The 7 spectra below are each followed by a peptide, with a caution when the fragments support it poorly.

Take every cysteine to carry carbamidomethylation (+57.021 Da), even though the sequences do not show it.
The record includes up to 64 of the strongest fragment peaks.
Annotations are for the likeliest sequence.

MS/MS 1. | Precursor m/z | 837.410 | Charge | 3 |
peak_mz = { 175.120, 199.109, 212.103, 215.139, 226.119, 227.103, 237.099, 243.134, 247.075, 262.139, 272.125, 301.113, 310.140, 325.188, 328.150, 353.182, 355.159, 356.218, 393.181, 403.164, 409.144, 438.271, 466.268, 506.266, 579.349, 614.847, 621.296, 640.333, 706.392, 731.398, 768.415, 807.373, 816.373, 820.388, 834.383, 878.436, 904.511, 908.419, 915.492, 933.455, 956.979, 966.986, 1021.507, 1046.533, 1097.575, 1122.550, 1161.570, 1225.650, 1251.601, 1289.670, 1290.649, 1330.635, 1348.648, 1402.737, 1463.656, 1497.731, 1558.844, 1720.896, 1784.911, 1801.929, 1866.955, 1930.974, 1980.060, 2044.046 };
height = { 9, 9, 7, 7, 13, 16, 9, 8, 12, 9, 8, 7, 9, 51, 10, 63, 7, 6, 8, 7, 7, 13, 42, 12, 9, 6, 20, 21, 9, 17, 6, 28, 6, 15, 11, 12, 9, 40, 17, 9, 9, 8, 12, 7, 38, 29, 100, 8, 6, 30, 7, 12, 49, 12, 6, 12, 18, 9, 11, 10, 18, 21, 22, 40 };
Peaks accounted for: y2 (262.139), y3 (393.181), y4 (506.266), y5 (621.296), y6 (807.373), y7 (908.419), y8 (1021.507), y9 (1122.550), y10 (1251.601), y11 (1348.648), y12 (1463.656), b2 (247.075), b7 (834.383), b8 (933.455), b9 (1046.533), b10 (1161.570), y11-H2O (1330.635), b7-H2O (816.373), internal PET-H2O (310.140), internal PET (328.150), internal TWD (403.164), internal PQSVLD (640.333)
Putative peptide: MDFKPQSVLDPETLTWDLMDK at M+1 (99%)
Explained intensity: 39%
Source protein: arginyltransferase (SMACR_12593, A0A8S8ZGI7)

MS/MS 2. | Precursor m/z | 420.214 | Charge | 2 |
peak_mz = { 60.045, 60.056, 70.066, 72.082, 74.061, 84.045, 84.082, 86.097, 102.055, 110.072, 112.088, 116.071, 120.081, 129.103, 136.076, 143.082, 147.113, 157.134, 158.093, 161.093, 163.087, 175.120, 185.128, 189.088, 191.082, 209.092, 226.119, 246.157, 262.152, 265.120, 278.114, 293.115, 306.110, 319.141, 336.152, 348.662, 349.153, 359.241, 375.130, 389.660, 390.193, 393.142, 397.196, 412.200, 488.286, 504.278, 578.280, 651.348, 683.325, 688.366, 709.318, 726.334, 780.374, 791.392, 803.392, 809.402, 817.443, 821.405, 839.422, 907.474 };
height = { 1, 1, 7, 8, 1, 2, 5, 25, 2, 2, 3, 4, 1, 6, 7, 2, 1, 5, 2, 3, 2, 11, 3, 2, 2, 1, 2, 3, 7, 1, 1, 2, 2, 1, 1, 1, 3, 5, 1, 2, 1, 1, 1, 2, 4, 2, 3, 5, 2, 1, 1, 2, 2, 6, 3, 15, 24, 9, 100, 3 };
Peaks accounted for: y1 (175.120), y2 (262.152), y4 (504.278), y6 (726.334), b2 (185.128), b3 (336.152), b5 (578.280), y1-NH3 (158.093), y6-NH3 (709.318), a2 (157.134), prec (839.422), imm S (60.045), imm E-H2O (84.045), imm L/I (86.097), imm E (102.055), imm R-NH3 (112.088)
Putative peptide: LAELESR with a sodium ion in place of a proton (+21.982 Da); the site is not settled (65%)

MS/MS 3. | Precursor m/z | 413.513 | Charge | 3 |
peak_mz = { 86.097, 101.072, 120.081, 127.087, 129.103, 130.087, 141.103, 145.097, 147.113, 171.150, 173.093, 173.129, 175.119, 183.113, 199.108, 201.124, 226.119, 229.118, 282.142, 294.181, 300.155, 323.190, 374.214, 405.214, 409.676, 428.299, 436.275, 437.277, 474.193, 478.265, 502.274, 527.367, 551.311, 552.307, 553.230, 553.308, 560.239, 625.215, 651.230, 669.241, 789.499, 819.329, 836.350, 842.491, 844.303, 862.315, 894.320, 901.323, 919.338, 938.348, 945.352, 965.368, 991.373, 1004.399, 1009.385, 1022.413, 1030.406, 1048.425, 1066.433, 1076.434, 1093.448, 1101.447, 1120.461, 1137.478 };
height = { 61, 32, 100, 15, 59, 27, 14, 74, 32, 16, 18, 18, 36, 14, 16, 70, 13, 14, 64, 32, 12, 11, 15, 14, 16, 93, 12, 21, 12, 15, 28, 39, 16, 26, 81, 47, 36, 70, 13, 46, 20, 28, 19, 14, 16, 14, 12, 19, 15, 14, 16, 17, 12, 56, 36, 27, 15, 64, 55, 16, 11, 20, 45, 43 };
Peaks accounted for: y1 (147.113), y2 (294.181), y6 (836.350), y8 (1066.433), y9 (1137.478), b2 (173.093), b6 (669.241), b8 (945.352), y1-H2O (129.103), y1-NH3 (130.087), y3-H2O (405.214), y6-NH3 (819.329), y6-H2O(2+) (409.676), y7-H2O(2+) (474.193), y8-H2O (1048.425), y9-NH3 (1120.461), y9-H2O(2+) (560.239), b6-H2O (651.230), a2 (145.097), imm L/I (86.097), imm F (120.081)
Putative peptide: TATEIDFEFK with a calcium ion in place of two protons (+37.947 Da) (unlocalised) (90%)
Source protein: Biotin carboxylase (SMACR_09567, A0A8S8ZG96)

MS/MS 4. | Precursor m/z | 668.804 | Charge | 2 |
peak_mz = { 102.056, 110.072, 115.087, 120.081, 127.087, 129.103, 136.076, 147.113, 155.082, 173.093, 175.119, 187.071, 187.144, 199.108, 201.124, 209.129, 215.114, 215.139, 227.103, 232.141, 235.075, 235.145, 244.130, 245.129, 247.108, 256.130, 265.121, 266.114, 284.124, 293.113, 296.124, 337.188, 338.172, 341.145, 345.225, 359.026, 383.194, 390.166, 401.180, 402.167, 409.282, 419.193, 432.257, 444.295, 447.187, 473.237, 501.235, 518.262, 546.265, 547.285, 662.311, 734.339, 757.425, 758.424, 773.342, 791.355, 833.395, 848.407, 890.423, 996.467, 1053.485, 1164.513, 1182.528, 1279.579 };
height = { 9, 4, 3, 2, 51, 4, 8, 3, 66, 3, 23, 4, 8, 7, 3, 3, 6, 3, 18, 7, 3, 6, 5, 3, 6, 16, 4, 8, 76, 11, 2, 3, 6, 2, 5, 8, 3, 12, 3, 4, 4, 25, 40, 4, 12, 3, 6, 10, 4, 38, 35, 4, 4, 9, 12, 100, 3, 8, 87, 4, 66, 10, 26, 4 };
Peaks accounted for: none
Putative peptide: no confident match

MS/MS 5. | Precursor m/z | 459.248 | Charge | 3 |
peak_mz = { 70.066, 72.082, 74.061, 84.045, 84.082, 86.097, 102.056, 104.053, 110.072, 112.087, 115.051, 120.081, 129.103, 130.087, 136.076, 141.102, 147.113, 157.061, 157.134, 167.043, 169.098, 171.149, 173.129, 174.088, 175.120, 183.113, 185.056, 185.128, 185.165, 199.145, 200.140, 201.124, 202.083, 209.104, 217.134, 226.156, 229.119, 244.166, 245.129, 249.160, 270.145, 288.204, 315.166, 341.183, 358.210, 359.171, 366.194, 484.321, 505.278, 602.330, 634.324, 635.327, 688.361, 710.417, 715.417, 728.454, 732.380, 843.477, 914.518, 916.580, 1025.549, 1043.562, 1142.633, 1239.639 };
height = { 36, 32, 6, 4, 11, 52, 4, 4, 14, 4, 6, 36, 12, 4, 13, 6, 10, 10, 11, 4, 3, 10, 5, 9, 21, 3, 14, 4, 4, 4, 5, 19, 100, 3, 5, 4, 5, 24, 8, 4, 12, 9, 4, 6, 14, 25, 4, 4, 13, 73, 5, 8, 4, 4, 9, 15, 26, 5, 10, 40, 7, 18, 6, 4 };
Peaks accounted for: y1 (147.113), y1(2+) (74.061), y4 (358.210), y8 (843.477), y9 (914.518), b4 (315.166), b7 (634.324), y1-H2O (129.103), y1-NH3 (130.087), y4-NH3 (341.183), y10-H2O (1043.562), imm P (70.066), imm V (72.082), imm E-H2O (84.045), imm K-NH3 (84.082), imm E (102.056), imm R-NH3 (112.087), imm F (120.081)
Putative peptide: SAVGFATEVRPGGK (60%)

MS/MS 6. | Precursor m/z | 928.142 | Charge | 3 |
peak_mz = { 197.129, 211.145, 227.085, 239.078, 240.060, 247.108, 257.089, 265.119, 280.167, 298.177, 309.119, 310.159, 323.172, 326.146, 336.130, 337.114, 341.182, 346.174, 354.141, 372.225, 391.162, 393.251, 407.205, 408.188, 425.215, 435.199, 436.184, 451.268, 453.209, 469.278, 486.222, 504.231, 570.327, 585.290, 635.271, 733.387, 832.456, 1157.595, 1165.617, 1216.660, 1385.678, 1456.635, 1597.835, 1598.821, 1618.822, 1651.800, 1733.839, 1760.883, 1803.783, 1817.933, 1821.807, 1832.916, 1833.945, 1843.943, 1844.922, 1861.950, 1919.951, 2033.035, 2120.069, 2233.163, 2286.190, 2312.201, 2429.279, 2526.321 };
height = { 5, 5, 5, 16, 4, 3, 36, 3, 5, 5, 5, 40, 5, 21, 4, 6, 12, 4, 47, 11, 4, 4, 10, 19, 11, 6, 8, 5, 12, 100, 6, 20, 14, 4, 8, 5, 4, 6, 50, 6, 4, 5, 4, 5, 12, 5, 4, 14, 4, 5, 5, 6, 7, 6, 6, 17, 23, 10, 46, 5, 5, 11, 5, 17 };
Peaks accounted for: y3 (372.225), y4 (469.278), y5 (570.327), y6 (733.387), y7 (832.456), y10 (1216.660), y13 (1618.822), y14 (1733.839), y15 (1832.916), y16 (1919.951), y17 (2033.035), y18 (2120.069), y19 (2233.163), y20(2+) (1165.617), y21 (2429.279), y22 (2526.321), b2 (257.089), b3 (354.141), b4 (453.209), y4-H2O (451.268), y20-H2O (2312.201), b2-H2O (239.078), b2-NH3 (240.060), b3-H2O (336.130), b3-NH3 (337.114), b4-H2O (435.199), b4-NH3 (436.184), a3 (326.146), a4 (425.215), internal PV (197.129), internal PI (211.145), internal YT-H2O (247.108), internal YT (265.119), internal PIS-H2O (280.167), internal PIS (298.177), internal PPQ (323.172)
Putative peptide: (fo)-NNPVPISISVDTWDRDIVYTPPQK (60%)

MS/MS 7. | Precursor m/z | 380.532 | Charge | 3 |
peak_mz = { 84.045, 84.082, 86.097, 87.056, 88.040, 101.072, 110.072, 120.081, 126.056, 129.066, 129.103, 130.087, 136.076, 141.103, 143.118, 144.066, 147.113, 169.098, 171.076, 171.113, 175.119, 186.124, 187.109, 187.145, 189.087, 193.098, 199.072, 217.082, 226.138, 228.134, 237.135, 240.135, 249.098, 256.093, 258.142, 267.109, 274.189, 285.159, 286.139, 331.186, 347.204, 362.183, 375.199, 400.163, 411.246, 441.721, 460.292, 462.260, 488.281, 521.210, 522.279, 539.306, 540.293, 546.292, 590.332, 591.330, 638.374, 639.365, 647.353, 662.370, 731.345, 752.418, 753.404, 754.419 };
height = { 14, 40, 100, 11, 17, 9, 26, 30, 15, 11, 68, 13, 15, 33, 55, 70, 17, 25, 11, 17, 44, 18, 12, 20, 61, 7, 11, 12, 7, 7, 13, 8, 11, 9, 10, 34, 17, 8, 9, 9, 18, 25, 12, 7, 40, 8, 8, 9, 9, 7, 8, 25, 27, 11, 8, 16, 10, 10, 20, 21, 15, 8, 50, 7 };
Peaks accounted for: y1 (175.119), y2 (274.189), y3 (411.246), y4 (539.306), y5 (638.374), y6 (753.404), y8(2+) (462.260), b2 (217.082), y4-NH3 (522.279), b2-H2O (199.072), b3-H2O (256.093), a1 (88.040), a2 (189.087), internal GLN(deam) (286.139), imm Q-NH3 (84.045), imm L/I (86.097), imm Q (101.072), imm H (110.072)
Putative peptide: DTGLN(deam)VQHVR (90%) or DTGLNVQ(deam)HVR (5%)
Explained intensity: 36%
Source protein: Pyruvate carboxylase (SMACR_05967, A0A8S8ZUM7)

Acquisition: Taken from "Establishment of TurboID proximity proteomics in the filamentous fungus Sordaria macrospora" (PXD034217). The biological source of the sample is Sordaria macrospora. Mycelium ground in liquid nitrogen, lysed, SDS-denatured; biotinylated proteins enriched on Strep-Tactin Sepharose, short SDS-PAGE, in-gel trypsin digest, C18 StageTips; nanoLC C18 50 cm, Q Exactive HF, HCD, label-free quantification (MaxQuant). Protease: trypsin. Instrument used: Q Exactive HF. Peaks come from MaxQuant's processed lists, in which most multiply charged fragments are given as 1+.